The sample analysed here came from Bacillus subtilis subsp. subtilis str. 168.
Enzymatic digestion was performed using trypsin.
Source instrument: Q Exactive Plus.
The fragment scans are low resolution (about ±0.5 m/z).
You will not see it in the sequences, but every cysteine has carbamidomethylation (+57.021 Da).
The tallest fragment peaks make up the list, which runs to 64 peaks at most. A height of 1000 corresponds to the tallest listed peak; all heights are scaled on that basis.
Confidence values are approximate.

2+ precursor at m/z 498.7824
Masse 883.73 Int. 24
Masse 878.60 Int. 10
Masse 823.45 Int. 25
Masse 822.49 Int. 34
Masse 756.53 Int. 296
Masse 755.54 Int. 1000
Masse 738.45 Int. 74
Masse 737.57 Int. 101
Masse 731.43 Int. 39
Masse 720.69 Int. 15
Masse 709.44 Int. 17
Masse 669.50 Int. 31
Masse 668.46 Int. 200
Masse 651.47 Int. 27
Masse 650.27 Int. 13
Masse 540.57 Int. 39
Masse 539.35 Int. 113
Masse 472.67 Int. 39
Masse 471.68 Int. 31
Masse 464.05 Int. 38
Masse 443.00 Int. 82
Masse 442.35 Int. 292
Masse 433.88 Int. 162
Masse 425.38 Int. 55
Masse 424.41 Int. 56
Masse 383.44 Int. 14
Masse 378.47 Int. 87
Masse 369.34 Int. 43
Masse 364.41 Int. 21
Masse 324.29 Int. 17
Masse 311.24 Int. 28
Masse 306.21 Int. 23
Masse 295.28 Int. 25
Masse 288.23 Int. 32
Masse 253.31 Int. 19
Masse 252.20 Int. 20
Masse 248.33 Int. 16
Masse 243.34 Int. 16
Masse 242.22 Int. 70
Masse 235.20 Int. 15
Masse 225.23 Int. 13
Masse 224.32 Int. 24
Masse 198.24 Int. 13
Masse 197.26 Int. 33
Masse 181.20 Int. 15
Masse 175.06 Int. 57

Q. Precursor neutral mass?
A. Computed: 995.550 Da. Method: (m/z − 1.00728) × 2.

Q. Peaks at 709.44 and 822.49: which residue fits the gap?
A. A difference of 113.05 is observed; it matches leucine or isoleucine (L/I), residue mass 113.08.

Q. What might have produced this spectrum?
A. IKSENHLR [confident]

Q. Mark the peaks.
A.
  175.06 y1
  224.32 b2-H2O
  242.22 b2
  288.23 y2
  311.24 b3-H2O
  378.47 y6^2
  442.35 y7^2
  539.35 y4
  668.46 y5
  669.50 y5 13C
  709.44 b6
  755.54 y6
  756.53 y6 13C
  822.49 b7

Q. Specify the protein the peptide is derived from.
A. Probable peptidoglycan endopeptidase LytE (lytE, P54421), residues 50 to 57.

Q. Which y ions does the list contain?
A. y1, y2, y4, y5, y6 and y7.

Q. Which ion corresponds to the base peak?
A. What appears at m/z 755.54 is y6, namely the last 6 residues (SENHLR), charge 1+.

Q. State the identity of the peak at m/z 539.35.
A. That peak, m/z 539.35, is y4: the last 4 residues (NHLR), charge 1+.